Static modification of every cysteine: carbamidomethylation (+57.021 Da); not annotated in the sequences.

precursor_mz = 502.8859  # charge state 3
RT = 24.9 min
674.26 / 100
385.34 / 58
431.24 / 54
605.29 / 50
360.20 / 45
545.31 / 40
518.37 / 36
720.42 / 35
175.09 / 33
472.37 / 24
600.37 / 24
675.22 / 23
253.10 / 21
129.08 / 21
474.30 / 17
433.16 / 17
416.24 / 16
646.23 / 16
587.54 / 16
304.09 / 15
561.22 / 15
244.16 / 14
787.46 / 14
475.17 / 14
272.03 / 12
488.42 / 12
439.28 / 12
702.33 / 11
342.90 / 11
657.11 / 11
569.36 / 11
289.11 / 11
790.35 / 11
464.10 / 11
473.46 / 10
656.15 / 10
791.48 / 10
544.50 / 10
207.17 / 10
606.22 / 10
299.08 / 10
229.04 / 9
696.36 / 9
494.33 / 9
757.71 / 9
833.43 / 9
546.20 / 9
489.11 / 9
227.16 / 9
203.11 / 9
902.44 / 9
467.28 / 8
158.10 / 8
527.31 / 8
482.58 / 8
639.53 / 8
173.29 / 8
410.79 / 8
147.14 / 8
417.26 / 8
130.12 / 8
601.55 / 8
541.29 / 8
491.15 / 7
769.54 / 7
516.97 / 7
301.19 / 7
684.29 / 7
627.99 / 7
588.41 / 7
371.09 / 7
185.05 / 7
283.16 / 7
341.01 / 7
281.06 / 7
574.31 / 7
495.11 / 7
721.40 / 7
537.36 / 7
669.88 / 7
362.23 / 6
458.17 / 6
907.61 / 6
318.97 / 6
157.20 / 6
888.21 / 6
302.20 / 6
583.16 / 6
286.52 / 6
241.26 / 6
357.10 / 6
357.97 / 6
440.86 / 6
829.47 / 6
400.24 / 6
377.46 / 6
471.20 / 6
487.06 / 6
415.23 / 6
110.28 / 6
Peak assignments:
mz,ion
158.10,y(1)-NH3
175.09,y(1)
253.10,b(2)
289.11,y(2)
360.20,y(3)
385.34,b(6)-H2O++
416.24,b(3)
431.24,y(4)
518.37,y(5)
545.31,b(4)
574.31,b(10)++
605.29,y(6)
606.22,y(6) M+1
627.99,y(11)++
674.26,b(5)
675.22,b(5) M+1
720.42,y(7)
721.40,y(7) M+1
787.46,b(6)
833.43,y(8)
902.44,b(7)
Proposed sequence: HDYEEIDSSAANR
P(correct): 0.99
Modified residues: none
Chemical formula: C61H91N19O26
Calculated mass: 1505.6383 Da
Explained intensity: 45%
Bond coverage: 11 of 12
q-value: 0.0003
Protein: phosphoglucomutase (alpha-D-glucose-1,6-bisphosphate-dependent) (Mchl_3113, B7KS66)
Residues: 415-427
Taxon: Methylorubrum extorquens
Precursor neutral mass: 1505.636 Da

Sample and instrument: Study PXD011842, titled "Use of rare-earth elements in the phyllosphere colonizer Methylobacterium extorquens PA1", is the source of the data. This one is from Methylorubrum extorquens PA1. Protease: trypsin. Instrument used: Orbitrap Fusion. Fragmentation used: HCD. The fragment scans are low resolution (about ±0.5 m/z).